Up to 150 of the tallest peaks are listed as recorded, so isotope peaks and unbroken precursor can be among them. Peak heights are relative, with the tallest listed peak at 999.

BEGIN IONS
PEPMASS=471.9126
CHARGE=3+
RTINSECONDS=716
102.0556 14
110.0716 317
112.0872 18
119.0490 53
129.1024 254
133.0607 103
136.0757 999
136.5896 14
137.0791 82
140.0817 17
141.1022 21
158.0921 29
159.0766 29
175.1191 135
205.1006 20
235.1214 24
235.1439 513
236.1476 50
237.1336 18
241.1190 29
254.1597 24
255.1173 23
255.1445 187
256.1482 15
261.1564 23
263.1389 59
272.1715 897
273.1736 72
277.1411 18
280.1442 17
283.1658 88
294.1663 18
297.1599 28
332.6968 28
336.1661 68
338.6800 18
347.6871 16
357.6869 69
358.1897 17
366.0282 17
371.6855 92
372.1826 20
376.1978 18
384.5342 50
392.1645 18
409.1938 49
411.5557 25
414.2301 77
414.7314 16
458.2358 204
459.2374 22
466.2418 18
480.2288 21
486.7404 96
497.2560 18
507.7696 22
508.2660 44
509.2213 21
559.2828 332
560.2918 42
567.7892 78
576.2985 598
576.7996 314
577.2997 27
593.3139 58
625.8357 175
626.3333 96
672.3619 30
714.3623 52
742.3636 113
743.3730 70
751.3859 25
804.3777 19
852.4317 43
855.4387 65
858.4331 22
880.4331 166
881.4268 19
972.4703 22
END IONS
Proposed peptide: YVHRDALTGEPR
Certainty: near certain, 99%
Alternative assignments: -
PTMs: none
Chemical formula: C61H96N20O19
Calculated mass: 1412.7161 Da
Precursor mass error: -0.1 ppm
Intensity explained: 79%
Backbone bonds with an ion: 10 of 11
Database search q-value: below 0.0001
Protein match: Thiol:disulfide interchange protein dsbA (CCNA_00379, A0A0H3C562)
Location: 78-89
Protein's organism: Caulobacter vibrioides
Neutral mass: 1412.716 Da
Residues whose order the peaks leave open: G9-E10
Matched peaks:
y1 +R: 175.1191
y2 +P: 272.1715
y2++: 136.5896
y4 +GE: 458.2358
y5 +T: 559.2828
y5++: 280.1442
y6 +L: 672.3619
y8 +DA: 858.4331
y9++ +R: 507.7696
y10++ +H: 576.2985
y10+++: 384.5342
y11++ +V: 625.8357
b2 +YV: 263.1389
b5++ +HRD: 336.1661
b6 +A: 742.3636
b6++: 371.6855
b7 +L: 855.4387
y1-NH3: 158.0921
y2-H2O: 254.1597
y2-NH3: 255.1445
y10-NH3++: 567.7892
a2: 235.1439
parent-NH3+++: 466.2418
int TG: 159.0766
int VH: 237.1336
int HR: 294.1663
int HRD: 409.1938
int HRDA: 480.2288
int VHRD: 508.2660
Imm-E: 102.0556
Imm-H: 110.0716
Imm-R-NH3: 112.0872
Imm-Y: 136.0757
Imm-Y iso1: 137.0791
a2 iso1: 236.1476
y2-NH3 iso1: 256.1482
y2 iso1: 273.1736
y4 iso1: 459.2374
y10++ iso1: 576.7996
y10++ iso2: 577.2997
y11++ iso1: 626.3333
b6 iso1: 743.3730

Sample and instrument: The origin of the sample is Caulobacter vibrioides. The sample: strain: NA1000 derivative; material: cells; extract: anti-FLAG co-immunoprecipitation after formaldehyde crosslinking. The digestion used trypsin. MS instrument: Q Exactive Plus | fragmentation: HCD.